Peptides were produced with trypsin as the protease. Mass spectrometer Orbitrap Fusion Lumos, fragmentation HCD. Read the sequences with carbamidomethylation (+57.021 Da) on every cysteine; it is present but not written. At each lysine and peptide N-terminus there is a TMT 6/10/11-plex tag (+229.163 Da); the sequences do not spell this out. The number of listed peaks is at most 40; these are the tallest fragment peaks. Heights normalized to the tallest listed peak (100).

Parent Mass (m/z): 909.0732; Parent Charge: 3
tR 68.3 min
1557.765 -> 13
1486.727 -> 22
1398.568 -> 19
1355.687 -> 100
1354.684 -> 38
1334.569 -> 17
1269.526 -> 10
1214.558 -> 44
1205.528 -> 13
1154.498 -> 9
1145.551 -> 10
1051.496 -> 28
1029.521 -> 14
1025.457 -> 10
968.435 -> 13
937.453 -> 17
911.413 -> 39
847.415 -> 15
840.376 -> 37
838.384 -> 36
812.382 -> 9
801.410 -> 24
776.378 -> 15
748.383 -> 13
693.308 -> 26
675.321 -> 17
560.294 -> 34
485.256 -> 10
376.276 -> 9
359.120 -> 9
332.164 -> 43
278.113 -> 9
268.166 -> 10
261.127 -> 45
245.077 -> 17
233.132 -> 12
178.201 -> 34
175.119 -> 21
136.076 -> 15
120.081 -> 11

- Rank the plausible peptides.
  - GM(ox)DSGFAGGEDEIYNVYDQAWR	0.99

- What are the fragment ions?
  1214.558 (y9+) | 911.413 (b7+) | 840.376 (b6+) | 838.384 (y6+) | 560.294 (y4+) | 1051.496 (y8+) | 693.308 (b5+) | 175.119 (y1+) | 1398.568 (b12+) | 937.453 (y7+) | 1334.569 (b12-CH4SO+) | 245.077 (internal ED) | 675.321 (y5+) | 776.378 (b6-CH4SO+) | 136.076 (imm. Y) | 847.415 (b7-CH4SO+) | 968.435 (b8+) | 1205.528 (b11-CH4SO+) | 120.081 (imm. F) | 485.256 (b3-CH4SO+) | 1269.526 (b11+) | 1025.457 (b9+) | 812.382 (a6+) | 359.120 (internal GGED) | 278.113 (internal YN) | 1154.498 (b10+)

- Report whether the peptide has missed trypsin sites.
  The peptide contains none.

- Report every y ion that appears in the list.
  y1, y4, y5, y6, y7, y8 and y9.

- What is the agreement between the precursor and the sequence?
  That is an error of +0.5 ppm, since the calculated m/z is 909.0728.

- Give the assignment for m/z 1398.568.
  Ion b12+ is the peak at m/z 1398.568: the first 12 residues (GMDSGFAGGEDE), charge 1+.